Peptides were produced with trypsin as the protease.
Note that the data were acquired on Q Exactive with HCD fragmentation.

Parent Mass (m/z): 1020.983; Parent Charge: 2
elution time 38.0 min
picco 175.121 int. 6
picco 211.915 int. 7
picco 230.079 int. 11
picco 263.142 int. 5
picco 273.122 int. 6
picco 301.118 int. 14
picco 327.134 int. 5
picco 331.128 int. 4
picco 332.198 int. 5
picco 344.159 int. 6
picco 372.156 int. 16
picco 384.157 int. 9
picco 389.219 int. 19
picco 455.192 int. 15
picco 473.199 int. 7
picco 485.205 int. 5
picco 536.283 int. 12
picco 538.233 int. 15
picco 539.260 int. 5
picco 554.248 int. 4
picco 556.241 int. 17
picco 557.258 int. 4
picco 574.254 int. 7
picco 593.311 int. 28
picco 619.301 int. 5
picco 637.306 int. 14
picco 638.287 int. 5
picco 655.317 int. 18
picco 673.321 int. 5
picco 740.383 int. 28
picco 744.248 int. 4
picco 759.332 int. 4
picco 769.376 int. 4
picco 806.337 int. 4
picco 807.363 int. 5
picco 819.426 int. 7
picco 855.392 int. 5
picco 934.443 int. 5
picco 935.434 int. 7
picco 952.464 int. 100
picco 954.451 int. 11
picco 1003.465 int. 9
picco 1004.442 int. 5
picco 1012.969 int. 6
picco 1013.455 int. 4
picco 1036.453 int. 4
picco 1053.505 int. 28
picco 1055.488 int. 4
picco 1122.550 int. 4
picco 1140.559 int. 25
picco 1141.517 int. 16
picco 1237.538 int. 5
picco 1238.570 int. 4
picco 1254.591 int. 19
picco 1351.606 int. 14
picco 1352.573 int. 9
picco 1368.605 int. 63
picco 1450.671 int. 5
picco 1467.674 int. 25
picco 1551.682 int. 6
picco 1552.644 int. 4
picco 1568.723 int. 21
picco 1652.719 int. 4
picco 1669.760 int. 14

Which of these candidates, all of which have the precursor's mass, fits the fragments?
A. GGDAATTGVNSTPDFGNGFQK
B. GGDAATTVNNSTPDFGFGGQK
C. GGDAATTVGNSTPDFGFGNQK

B
The b and y ion matches total 9 for A, 20 for B and 13 for C.

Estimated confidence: very strong, 99%
Explained peaks: 952.464 -> y(9), 1368.605 -> y(13), 1053.505 -> y(10), 593.311 -> y(6), 740.383 -> y(7), 1140.559 -> y(11), 1467.674 -> y(14), 1568.723 -> y(15), 389.219 -> y(4), 1254.591 -> y(12), 655.317 -> b(8)-H2O, 556.241 -> b(7)-H2O, 372.156 -> b(5), 455.192 -> b(6)-H2O, 1351.606 -> y(13)-NH3, 301.118 -> b(4), 1669.760 -> y(16), 536.283 -> y(5), 230.079 -> b(3), 473.199 -> b(6), 935.434 -> y(9)-NH3, 574.254 -> b(7), 273.122 -> a(4), 1551.682 -> y(15)-NH3, 344.159 -> a(5), 934.443 -> y(9)-H2O, 1450.671 -> y(14)-NH3, 673.321 -> b(8), 855.392 -> y(8), 1237.538 -> y(12)-NH3, 332.198 -> y(3), 1652.719 -> b(17), 1122.550 -> y(11)-H2O